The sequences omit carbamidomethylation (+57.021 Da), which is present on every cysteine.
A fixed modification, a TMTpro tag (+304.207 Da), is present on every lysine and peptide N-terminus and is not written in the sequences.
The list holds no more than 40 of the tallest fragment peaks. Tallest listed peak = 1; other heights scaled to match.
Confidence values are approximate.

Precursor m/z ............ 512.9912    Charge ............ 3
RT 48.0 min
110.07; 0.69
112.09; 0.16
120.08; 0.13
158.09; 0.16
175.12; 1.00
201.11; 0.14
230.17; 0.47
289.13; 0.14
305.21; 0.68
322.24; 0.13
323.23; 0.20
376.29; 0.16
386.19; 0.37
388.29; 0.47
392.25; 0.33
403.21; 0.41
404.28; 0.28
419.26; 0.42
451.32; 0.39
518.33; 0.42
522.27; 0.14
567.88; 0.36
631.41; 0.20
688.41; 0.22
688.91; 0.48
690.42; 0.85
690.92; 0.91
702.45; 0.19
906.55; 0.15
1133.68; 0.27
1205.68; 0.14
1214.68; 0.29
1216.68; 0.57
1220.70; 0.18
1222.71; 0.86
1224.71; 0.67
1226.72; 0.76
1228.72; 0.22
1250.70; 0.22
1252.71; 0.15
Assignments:
175.12 y1 +R
403.21 y3 +PM
906.55 y5 +AK
1133.68 y7 +NL
404.28 b1 +V
518.33 b2 +N
631.41 b3 +L
702.45 b4 +A
567.88 b5(2+) +K
158.09 y1-NH3
289.13 y2-NH3
386.19 y3-NH3
376.29 a1
112.09 immonium R-NH3
305.21 whole tag
Leading candidate: VNLAKPMR (almost certain)
Chemical formula: C56[13C]14H123N15[15N]4O16S
Error: +3.3 ppm
Explained intensity: 33%
Taxon: Homo sapiens
Measured neutral mass: 1535.952 Da
Residues the ladder does not order: P6-M7

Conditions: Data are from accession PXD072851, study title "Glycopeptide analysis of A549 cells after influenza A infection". Experimental condition: organism: Homo sapiens; influenza A virus; strain: A549; material: cells; fraction: F14. The proteins underwent trypsin digestion. Ion dissociation was performed by HCD.